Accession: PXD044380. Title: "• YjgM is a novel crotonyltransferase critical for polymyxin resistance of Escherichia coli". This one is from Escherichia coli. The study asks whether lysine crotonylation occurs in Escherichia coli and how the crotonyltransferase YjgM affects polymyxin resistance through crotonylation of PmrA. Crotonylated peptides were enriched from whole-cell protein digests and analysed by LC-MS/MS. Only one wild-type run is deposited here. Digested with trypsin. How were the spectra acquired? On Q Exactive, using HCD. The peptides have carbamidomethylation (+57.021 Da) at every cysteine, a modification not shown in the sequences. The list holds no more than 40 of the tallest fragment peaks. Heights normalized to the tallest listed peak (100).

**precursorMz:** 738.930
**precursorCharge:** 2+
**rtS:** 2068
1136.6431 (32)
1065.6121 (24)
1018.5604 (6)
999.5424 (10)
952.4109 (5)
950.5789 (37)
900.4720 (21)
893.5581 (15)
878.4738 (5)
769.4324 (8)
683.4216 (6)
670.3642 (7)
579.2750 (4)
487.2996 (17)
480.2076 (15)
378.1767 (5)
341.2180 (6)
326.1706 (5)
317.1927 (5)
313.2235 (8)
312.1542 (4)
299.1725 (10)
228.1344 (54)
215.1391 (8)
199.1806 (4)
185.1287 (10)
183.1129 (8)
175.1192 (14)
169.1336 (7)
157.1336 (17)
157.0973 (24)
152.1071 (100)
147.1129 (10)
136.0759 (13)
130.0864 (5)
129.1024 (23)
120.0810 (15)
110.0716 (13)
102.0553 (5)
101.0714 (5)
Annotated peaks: y(1) = 175.12; y(3) = 317.19; y(5) = 487.30; y(6) = 683.42; y(8) = 893.56; y(9) = 950.58; y(10) = 1065.61; y(11) = 1136.64; b(2) = 157.10; b(3) = 228.13; b(4) = 341.22; a(2) = 129.10; a(4) = 313.22; AI-CO internal = 157.13; AI internal = 185.13
Peptide: GVAIADGPLK[Crotonyl]GLAAR, 90%
Molecular formula: C66H113N19O19
Backbone bonds with an ion: 10 of 14
Source protein: Thiol peroxidase (tpx, P0A864)
Position in protein: 119-133
Taxon: Escherichia coli